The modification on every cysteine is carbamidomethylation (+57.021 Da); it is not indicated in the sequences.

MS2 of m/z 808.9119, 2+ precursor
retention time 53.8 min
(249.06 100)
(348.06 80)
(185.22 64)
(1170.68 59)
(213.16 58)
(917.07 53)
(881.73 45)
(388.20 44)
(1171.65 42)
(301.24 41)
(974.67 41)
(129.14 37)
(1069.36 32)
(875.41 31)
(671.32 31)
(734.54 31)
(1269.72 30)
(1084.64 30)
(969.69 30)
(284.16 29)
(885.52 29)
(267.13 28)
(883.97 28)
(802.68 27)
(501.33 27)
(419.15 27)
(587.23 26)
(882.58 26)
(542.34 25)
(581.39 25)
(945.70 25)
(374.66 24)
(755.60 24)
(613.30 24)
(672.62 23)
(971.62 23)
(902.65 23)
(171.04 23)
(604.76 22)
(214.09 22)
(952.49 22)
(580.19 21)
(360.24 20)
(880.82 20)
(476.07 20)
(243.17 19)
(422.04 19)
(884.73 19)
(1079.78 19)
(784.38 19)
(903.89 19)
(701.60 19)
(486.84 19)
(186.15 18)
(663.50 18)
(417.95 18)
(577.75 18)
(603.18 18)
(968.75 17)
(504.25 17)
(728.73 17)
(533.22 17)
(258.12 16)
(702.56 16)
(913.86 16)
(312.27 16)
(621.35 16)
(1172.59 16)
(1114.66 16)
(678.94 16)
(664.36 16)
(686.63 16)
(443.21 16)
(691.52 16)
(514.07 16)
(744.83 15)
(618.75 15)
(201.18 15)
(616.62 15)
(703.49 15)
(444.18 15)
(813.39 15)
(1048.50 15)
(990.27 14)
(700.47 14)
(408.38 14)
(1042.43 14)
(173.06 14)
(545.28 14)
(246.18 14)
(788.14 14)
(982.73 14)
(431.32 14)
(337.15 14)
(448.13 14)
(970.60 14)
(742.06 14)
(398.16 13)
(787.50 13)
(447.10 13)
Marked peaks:
301.24 y3
388.20 y4
501.33 y5
671.32 y7
1170.68 y12
1269.72 y13
249.06 b2
348.06 b3
447.10 b4
504.25 b5
875.41 b8
129.14 y1-H2O
284.16 y3-NH3
885.52 y9-NH3
1171.65 y12 iso1
Possible identities:
#1 TM(ox)VVGPNCAGIISPGK | confident
PTMs: oxidation on M2 | Calculated monoisotopic mass: 1615.8062 Da | Matched intensity: 26% | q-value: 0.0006 | From protein: Succinate--CoA ligase [ADP-forming] subunit alpha (mtkB, A0A1S1P988) | Taxon: Methylorubrum extorquens | Order taken from the database: T1-M2, P6-C8, G10-I11, P14-K16

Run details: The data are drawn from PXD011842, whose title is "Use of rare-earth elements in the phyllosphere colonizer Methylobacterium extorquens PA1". The sample analysed here came from Methylorubrum extorquens PA1. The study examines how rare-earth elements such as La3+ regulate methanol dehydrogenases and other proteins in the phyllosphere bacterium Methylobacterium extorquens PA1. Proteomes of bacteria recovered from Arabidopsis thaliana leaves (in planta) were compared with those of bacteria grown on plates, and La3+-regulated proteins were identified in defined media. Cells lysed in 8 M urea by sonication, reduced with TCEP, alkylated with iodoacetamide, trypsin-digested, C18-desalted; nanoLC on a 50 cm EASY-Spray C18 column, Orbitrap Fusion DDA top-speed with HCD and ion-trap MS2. Experimental condition: strain: PA1; material: bacterial cells. Proteins were subjected to digestion with trypsin. The measurements used Orbitrap Fusion as the mass spectrometer and HCD for fragmentation. Fragment m/z values are accurate only to about 0.5.